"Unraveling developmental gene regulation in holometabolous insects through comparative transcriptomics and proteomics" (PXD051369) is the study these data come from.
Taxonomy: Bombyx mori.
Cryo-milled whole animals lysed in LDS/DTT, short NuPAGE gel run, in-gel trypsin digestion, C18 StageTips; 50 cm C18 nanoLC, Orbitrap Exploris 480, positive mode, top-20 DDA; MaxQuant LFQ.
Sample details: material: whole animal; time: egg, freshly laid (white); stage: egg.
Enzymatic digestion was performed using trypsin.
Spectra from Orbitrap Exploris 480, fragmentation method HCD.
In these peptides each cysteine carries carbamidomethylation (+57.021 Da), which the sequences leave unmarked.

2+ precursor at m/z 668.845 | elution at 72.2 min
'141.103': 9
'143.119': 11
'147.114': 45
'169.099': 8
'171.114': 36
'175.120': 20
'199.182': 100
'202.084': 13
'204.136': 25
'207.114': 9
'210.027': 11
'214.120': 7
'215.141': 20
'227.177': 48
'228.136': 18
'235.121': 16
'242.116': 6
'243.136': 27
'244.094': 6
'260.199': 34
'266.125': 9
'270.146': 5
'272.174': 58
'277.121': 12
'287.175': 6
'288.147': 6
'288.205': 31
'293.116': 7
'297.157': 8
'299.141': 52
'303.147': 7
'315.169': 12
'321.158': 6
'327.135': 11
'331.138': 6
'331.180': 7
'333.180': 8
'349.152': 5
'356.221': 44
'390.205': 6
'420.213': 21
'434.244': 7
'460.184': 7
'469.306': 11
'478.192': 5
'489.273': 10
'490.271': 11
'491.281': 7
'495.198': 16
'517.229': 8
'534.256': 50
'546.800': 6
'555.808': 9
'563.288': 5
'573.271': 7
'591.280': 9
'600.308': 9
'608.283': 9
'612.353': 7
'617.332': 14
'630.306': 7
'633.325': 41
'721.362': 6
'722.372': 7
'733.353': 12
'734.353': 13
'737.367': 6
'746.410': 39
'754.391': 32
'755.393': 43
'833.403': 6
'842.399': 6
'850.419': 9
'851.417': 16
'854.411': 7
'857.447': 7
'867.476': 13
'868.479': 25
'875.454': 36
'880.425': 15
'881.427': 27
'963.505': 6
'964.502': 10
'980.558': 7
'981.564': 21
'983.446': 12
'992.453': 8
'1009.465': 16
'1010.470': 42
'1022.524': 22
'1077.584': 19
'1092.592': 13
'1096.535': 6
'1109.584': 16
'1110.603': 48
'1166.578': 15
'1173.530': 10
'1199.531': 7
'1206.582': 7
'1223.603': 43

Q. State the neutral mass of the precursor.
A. First m/z − 1.00728, then × 2: 1335.675 Da.

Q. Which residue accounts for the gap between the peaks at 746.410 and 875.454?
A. For a gap of 129.044, the match is glutamate (E), with residue mass 129.043.

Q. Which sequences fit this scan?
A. IGGSFELVNSEGK (confidence 99%)

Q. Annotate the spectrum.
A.
* 143.12 = a2
* 147.11 = y1
* 171.11 = b2
* 202.08 = GGS internal
* 204.14 = y2
* 228.14 = b3
* 287.18 = a4
* 297.16 = b4-H2O
* 315.17 = b4
* 333.18 = y3
* 349.15 = GGSF internal
* 390.21 = FEL internal
* 420.21 = y4
* 517.23 = y5-NH3
* 534.26 = y5
* 563.29 = a6
* 573.27 = b6-H2O
* 591.28 = b6
* 633.33 = y6
* 746.41 = y7
* 857.45 = y8-H2O
* 875.45 = y8
* 1022.52 = y9
* 1166.58 = y11
* 1206.58 = y12-NH3
* 1223.60 = y12
Likely interfering peptide: LIELIHQNDLK, 2+, precursor 668.39. Ions: b2 227.18, y2 260.20, b3 356.22, b4 469.31, y4 489.27, y5 617.33, y6 754.39, y7 867.48, y8 980.56